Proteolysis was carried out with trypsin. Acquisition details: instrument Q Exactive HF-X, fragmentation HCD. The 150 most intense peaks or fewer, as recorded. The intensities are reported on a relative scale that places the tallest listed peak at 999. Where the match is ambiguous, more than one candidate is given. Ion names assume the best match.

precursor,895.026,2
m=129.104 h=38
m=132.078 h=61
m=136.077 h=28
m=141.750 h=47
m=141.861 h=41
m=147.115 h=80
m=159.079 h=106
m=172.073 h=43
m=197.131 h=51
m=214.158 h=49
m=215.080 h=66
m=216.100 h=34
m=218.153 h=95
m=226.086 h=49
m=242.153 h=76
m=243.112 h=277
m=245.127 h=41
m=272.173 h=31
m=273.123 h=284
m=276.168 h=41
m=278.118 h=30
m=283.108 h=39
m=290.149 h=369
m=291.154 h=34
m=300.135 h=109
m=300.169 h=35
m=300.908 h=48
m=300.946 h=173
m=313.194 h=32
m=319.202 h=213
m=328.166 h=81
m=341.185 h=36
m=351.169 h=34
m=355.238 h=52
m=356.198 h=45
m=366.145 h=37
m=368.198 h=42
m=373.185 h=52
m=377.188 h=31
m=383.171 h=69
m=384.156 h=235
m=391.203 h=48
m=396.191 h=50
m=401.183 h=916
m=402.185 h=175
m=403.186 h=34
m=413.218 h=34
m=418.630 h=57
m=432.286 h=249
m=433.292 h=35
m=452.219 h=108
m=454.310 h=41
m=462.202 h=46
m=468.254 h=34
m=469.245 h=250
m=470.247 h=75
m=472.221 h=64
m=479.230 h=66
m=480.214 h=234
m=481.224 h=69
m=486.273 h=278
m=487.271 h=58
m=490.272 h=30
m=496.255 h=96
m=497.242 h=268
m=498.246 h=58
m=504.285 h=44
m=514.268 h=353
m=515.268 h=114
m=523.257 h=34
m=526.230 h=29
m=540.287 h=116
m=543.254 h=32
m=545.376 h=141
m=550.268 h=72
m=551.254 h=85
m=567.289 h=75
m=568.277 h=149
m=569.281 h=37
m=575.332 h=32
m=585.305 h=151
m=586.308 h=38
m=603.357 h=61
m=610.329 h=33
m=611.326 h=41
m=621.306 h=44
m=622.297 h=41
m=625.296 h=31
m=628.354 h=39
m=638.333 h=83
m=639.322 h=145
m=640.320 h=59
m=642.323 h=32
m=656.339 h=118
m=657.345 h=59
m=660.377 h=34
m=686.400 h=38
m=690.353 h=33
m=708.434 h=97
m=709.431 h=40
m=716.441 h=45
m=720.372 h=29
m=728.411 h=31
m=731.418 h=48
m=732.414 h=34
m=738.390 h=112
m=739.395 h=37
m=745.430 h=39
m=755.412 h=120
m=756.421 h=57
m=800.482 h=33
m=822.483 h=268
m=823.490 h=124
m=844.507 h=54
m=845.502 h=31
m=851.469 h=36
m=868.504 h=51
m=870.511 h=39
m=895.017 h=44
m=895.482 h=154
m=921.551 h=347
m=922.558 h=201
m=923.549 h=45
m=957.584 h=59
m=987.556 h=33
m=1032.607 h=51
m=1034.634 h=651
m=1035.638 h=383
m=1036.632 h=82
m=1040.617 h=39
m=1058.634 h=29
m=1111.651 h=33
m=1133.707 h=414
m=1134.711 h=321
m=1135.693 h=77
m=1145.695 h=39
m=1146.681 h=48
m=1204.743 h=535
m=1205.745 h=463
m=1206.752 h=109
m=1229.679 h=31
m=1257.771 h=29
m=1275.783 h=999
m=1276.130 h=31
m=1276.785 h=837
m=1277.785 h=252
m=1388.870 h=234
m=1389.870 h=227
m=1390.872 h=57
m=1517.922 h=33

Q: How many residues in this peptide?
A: The peptide is 17 residues long.

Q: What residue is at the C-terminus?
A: Residue: lysine (K).

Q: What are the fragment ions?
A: {"147.115": "y1 +K", "218.153": "y2 +A", "319.202": "y3 +T", "432.286": "y4 +L", "545.376": "y5 +L", "708.434": "y6 +Y", "822.483": "y7 +N", "921.551": "y8 +V", "1034.634": "y9 +L", "1133.707": "y10 +V", "1204.743": "y11 +A", "1275.783": "y12 +A", "1388.870": "y13 +I", "844.507": "y16 2+ +GNQ", "159.079": "b2 +TG", "273.123": "b3 +N", "401.183": "b4 +Q", "514.268": "b5 +I", "585.305": "b6 +A", "656.339": "b7 +A", "755.412": "b8 +V", "868.504": "b9 +L", "129.104": "y1-H2O", "1257.771": "y12-H2O", "383.171": "b4-H2O", "384.156": "b4-NH3", "496.255": "b5-H2O", "497.242": "b5-NH3", "567.289": "b6-H2O", "568.277": "b6-NH3", "638.333": "b7-H2O", "639.322": "b7-NH3", "738.390": "b8-NH3", "851.469": "b9-NH3", "245.127": "a3", "373.185": "a4", "486.273": "a5", "172.073": "internal GN", "214.158": "internal QI-CO", "242.153": "internal QI", "243.112": "internal NQ", "278.118": "internal NY", "300.135": "internal GNQ", "313.194": "internal QIA", "355.238": "internal IAAV", "356.198": "internal NQI", "377.188": "internal VNY", "391.203": "internal NYL", "413.218": "internal GNQI", "490.272": "internal LVNY", "504.285": "internal NYLL", "136.077": "imm Y", "402.185": "b4 iso1", "403.186": "b4 iso2", "433.292": "y4 iso1", "498.246": "b5-NH3 iso1", "515.268": "b5 iso1", "569.281": "b6-NH3 iso1", "586.308": "b6 iso1", "640.320": "b7-NH3 iso1", "657.345": "b7 iso1", "739.395": "b8-NH3 iso1", "756.421": "b8 iso1", "823.490": "y7 iso1", "922.558": "y8 iso1", "1035.638": "y9 iso1", "1036.632": "y9 iso2", "1134.711": "y10 iso1", "1205.745": "y11 iso1", "1206.752": "y11 iso2", "1276.785": "y12 iso1", "1277.785": "y12 iso2", "1389.870": "y13 iso1", "1390.872": "y13 iso2"}

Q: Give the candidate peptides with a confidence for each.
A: TGNQIAAVLVNYLLTAK
Confidence: 0.99
Other contenders: none

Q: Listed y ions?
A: y1, y2, y3, y4, y5, y6, y7, y8, y9, y10, y11, y12, y13 and y16.

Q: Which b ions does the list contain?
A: b2, b3, b4, b5, b6, b7, b8 and b9.